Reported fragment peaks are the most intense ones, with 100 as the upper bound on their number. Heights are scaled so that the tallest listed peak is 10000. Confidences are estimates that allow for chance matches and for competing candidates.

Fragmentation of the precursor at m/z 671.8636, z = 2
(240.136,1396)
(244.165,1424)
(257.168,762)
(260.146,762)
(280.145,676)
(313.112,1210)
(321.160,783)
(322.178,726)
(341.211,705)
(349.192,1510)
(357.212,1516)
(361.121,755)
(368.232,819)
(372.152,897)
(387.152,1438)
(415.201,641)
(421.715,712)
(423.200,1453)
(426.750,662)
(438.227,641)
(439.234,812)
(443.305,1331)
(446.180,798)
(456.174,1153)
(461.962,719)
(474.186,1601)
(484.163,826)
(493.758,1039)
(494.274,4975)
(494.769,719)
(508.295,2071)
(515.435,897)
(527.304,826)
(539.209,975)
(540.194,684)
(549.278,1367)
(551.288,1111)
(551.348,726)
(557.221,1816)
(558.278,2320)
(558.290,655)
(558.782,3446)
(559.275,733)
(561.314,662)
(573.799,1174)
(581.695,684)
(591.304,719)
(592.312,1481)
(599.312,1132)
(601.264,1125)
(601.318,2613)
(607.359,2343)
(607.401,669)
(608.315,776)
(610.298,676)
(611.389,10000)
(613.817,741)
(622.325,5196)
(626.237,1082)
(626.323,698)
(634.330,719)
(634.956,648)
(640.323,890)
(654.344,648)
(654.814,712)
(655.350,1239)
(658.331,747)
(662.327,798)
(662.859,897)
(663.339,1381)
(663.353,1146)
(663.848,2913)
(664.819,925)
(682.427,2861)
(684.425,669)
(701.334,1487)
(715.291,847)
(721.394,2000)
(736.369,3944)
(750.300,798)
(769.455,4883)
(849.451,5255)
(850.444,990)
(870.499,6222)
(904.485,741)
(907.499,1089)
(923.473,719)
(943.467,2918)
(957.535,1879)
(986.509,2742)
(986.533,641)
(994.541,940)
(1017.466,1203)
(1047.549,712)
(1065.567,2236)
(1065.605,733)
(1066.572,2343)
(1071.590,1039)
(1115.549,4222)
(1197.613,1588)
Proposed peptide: VKEHINSVSAMK
Reliability: 99%
Molecular formula: C57H99N17O18S | Calculated mass: 1341.7075 Da | Matched intensity: 32% | Observed mass: 1341.713 Da | Residues whose order the peaks leave open: V1-K2, S7-V8, M11-K12
Assignments: 349.19 y3, 357.21 b3, 493.76 y9++, 494.27 b4, 549.28 y10-H2O++, 558.28 y10++, 607.36 b5, 613.82 y11-NH3++, 622.33 y6, 662.86 parent-H2O++, 663.35 parent-NH3++, 721.39 b6, 736.37 y7, 849.45 y8, 907.50 b8, 986.51 y9, 994.54 b9, 1047.55 b10-H2O, 1065.57 b10, 1066.57 b10 M+1, 1115.55 y10

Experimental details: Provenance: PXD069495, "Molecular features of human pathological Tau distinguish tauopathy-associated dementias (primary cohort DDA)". Species: Homo sapiens. Recorded for this sample: material: cerebral cortex; clinical group: chronic traumatic encephalopathy; extract: sarkosyl-insoluble fraction. Peptides were produced with trypsin as the protease. MS used: timsTOF Pro.